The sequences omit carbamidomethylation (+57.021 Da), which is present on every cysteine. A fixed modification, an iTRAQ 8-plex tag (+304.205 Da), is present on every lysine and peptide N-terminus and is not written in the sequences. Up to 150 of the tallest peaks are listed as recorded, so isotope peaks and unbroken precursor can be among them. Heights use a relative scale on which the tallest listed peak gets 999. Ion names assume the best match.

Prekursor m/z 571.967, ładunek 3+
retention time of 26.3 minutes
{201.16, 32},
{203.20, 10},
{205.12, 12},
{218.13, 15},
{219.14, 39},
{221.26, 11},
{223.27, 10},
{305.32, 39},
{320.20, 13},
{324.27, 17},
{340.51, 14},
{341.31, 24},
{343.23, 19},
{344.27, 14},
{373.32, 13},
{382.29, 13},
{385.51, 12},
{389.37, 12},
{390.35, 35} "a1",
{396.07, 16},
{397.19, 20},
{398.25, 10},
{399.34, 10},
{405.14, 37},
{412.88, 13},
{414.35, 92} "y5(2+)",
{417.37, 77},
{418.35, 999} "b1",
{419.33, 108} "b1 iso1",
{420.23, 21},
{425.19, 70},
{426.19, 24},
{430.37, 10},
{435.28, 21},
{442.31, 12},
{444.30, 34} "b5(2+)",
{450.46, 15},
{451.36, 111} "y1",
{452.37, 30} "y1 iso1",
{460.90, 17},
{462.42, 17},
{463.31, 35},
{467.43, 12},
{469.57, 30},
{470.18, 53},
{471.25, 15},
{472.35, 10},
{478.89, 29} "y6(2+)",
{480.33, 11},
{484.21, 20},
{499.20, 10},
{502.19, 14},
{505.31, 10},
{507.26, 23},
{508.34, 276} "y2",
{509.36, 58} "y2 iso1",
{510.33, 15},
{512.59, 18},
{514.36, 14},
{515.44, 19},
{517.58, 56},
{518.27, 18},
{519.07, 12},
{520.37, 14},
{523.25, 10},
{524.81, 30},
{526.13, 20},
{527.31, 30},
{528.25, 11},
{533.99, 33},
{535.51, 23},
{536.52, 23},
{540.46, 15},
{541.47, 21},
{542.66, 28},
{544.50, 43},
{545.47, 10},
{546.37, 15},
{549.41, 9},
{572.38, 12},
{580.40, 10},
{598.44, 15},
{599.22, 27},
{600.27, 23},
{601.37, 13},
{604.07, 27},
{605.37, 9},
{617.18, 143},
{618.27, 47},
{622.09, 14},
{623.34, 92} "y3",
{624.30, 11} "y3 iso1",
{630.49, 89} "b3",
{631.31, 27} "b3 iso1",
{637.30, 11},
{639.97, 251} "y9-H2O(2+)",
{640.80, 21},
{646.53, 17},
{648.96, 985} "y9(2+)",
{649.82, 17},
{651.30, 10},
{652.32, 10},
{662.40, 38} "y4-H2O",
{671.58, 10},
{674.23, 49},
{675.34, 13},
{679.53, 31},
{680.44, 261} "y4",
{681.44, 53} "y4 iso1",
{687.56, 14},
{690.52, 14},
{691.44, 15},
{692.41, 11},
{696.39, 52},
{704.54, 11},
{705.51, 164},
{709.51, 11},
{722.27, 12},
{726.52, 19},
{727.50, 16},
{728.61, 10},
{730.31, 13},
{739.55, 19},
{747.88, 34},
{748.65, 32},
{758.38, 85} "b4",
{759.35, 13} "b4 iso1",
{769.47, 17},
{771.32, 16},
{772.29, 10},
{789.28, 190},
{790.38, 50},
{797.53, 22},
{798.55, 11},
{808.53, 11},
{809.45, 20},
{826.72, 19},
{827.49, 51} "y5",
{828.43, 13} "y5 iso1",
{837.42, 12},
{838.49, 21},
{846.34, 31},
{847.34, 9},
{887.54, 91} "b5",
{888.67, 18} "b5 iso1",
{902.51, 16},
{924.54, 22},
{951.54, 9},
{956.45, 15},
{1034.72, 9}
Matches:
* LPDQEM[Oxidation]GDGK 0.99
PTMs: oxidation on M6
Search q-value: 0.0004
Protein match: Brefeldin A-inhibited guanine nucleotide-exchange protein 2 (Arfgef2, Q7TSU1)
Protein positions: 603-612

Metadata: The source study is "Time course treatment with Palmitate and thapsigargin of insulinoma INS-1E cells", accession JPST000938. Species: Rattus rattus. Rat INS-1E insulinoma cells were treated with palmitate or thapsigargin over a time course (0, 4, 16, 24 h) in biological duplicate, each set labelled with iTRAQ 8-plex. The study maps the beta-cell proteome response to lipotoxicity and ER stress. Recorded for this sample: material: INS-1E insulinoma cells; strain: INS-1E. Digestion enzyme: trypsin. The fragmentation method was CID, and the measurements were made on LTQ Orbitrap Velos. The fragment scans are low resolution (about ±0.5 m/z).